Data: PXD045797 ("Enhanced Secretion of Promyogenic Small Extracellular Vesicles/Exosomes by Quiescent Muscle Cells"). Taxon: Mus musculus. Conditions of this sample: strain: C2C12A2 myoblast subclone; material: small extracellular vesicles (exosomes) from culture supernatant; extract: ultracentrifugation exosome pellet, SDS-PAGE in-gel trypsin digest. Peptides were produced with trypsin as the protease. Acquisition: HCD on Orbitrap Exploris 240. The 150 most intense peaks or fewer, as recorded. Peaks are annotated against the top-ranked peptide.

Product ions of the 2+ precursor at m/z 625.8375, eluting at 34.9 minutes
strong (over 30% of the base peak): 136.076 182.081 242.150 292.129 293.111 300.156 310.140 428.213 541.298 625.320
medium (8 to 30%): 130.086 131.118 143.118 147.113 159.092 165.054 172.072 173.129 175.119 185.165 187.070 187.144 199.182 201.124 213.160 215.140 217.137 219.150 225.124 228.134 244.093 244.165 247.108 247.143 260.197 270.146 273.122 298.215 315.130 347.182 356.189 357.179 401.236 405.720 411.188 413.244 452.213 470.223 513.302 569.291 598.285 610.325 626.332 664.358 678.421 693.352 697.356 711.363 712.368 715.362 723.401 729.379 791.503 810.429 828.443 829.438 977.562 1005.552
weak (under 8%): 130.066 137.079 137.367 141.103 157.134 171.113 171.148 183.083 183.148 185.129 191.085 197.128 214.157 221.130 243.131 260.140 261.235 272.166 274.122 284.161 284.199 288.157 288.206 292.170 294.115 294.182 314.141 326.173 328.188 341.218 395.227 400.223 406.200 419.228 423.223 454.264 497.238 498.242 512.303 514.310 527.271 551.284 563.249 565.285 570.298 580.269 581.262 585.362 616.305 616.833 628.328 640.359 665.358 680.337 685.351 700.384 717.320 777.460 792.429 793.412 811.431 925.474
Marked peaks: b2 242.150, y2-H2O 292.129, y2-NH3 293.111, y1 182.081, Imm-Y 136.076, y2 310.140, b4 428.213, internal DAL 300.156, b5 541.298, b8-H2O 810.429, b7-H2O 711.363, y6-NH3 693.352, b2-NH3 225.124, b3 357.179, b7 729.379, internal QDA 315.130, internal LSTV 401.236, internal STV-H2O 270.146, b4-NH3 411.188, b8 828.443, b7-H2O 13C 712.368, a5 513.302, b6-H2O 610.325, y2-NH3 13C 294.115, y3-NH3 406.200, Imm-Y 13C 137.079, a2 214.157, internal VLQ 341.218, internal STV 288.157, b8-H2O 13C 811.431, b6 628.328, prec-H2O++ 616.833, y3 423.223, y1 13C 183.083
Peptide candidates: {"IQDALSTVLQY": "99%"}
PTMs: none
Elemental formula: C56H91N13O19
Calculated mass: 1249.6554 Da
Cleavages seen: 9 of 10
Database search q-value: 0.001
Organism: Mus musculus
Precursor neutral mass: 1249.660 Da
Peptide ends: one end was not made by the enzyme
Stretches of unproven order: I1-Q2